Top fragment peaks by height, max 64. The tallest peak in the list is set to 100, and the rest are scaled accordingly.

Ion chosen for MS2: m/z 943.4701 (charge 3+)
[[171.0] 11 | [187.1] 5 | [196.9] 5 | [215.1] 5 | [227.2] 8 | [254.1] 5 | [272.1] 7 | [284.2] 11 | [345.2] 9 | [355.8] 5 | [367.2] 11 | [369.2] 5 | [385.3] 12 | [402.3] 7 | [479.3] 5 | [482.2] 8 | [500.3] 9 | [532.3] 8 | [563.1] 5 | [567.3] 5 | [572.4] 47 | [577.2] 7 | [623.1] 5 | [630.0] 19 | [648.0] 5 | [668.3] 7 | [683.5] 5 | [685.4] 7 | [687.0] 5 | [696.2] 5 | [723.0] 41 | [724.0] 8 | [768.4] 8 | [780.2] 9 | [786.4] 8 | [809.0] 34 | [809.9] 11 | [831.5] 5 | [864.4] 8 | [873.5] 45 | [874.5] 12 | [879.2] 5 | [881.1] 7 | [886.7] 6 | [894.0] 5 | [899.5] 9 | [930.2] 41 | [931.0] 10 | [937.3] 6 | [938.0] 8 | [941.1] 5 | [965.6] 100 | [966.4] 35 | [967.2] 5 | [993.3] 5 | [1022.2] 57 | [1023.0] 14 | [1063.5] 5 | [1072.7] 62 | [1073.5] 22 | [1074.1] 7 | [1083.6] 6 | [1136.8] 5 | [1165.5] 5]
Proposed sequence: LGLTDGQTIALEGDADDGEERVVEGLR, 99%
Modified residues: none; Molecular formula: C117H194N34O47; Monoisotopic mass: 2827.3836 Da; Mass error: +1.7 ppm; Measured neutral mass: 2827.388 Da
What each peak is:
171.0 b2
284.2 b3
345.2 y3
367.2 b4-H2O
385.3 b4
479.3 y8++
500.3 b5
572.4 y10++
630.0 y11++
668.3 b7-NH3
685.4 b7
723.0 y13++
768.4 b8-H2O
780.2 y14++
786.4 b8
809.0 y15++
864.4 y16-H2O++
873.5 y16++
899.5 b9
930.2 y17++
965.6 y18++
1022.2 y19++
1072.7 y20++
1083.6 b11
1136.8 y21++

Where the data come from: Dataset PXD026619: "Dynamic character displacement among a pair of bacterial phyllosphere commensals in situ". Organisms in this study: Rhizobium sp. Leaf68 and Sphingomonas sp. Leaf257. The sample was digested using trypsin. Mass spectrometer: Orbitrap Fusion. Fragmentation method: HCD. MS2 resolution: low (0.5 m/z tolerance).